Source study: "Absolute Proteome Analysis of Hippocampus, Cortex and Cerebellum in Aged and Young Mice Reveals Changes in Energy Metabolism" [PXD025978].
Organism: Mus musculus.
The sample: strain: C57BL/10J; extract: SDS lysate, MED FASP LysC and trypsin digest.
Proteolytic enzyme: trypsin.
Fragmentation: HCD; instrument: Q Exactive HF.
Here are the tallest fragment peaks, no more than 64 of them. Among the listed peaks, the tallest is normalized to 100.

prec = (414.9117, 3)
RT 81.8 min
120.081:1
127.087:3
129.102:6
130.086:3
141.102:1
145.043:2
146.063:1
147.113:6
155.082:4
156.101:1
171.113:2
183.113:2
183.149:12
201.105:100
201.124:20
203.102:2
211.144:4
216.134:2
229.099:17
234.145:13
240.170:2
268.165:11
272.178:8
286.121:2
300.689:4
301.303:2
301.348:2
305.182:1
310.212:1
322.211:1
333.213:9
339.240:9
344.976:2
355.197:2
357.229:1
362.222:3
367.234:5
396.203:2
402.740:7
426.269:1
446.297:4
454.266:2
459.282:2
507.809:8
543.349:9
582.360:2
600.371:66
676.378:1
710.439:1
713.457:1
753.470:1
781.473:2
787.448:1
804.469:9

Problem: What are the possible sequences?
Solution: DLPLPRFVASK
Certainty: 0.99
Could also be: none

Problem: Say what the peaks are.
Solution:
- imm. F, 120.081
- y(1)-H2O, 129.102
- y(1)-NH3, 130.086
- y(1), 147.113
- a(2), 201.124
- y(2)-H2O, 216.134
- y(2), 234.145
- y(3), 305.182
- y(7)²⁺, 402.740
- y(8)²⁺, 459.282
- y(9)²⁺, 507.809
- y(7)-NH3, 787.448
- y(7), 804.469

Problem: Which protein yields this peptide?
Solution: RalBP1-associated Eps domain-containing protein 1 (Reps1, O54916), residues 95 to 105.

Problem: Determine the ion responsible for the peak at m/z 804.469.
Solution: m/z 804.469 is due to y(7), that is, the last 7 residues (PRFVASK), charge 1+.

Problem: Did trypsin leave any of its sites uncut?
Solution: 1; cleavage was missed after R6.

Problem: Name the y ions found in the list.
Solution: y1, y2, y3, y7, y8 and y9.